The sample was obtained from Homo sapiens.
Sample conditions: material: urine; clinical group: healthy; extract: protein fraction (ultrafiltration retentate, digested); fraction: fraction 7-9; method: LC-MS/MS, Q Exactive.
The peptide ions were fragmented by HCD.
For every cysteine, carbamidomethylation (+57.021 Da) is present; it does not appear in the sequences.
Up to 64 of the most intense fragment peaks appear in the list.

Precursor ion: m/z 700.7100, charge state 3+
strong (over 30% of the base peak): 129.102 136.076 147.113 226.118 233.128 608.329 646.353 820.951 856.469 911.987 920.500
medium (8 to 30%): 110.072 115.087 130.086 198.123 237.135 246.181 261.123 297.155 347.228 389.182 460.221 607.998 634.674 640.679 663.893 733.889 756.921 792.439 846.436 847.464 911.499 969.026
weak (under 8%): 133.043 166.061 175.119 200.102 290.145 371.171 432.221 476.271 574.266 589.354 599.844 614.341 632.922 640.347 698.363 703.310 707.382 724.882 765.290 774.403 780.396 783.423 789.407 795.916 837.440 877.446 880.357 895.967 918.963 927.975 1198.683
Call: YPQAGAGEKPREQVLETVK
ID confidence: 0.99
PTMs: none; Theoretical neutral mass: 2099.1011 Da; Cleavages seen: 13 of 18; Protein match: Glutamyl aminopeptidase (ENPEP, Q07075); Residues: 915-933; Protein's organism: Homo sapiens; Precursor neutral mass: 2099.108 Da
Annotated peaks:
* 129.102 = y1-H2O
* 130.086 = y1-NH3
* 136.076 = imm. Y
* 147.113 = y1
* 198.123 = internal PQ-CO
* 200.102 = internal QA
* 226.118 = internal PQ
* 233.128 = a2
* 246.181 = y2
* 261.123 = b2
* 297.155 = internal PQA
* 347.228 = y3
* 371.171 = b3-H2O
* 389.182 = b3
* 432.221 = a4
* 460.221 = b4
* 476.271 = y4
* 589.354 = y5
* 599.844 = y10++
* 646.353 = y18+++
* 663.893 = y11++
* 756.921 = y13++
* 792.439 = y14++
* 820.951 = y15++
* 847.464 = y16-H2O++
* 856.469 = y16++
* 877.446 = b16++
* 911.499 = y17-H2O++
* 911.987 = y17-NH3++
* 918.963 = b17-H2O++
* 920.500 = y17++
* 927.975 = b17++
* 969.026 = y18++
* 1198.683 = y10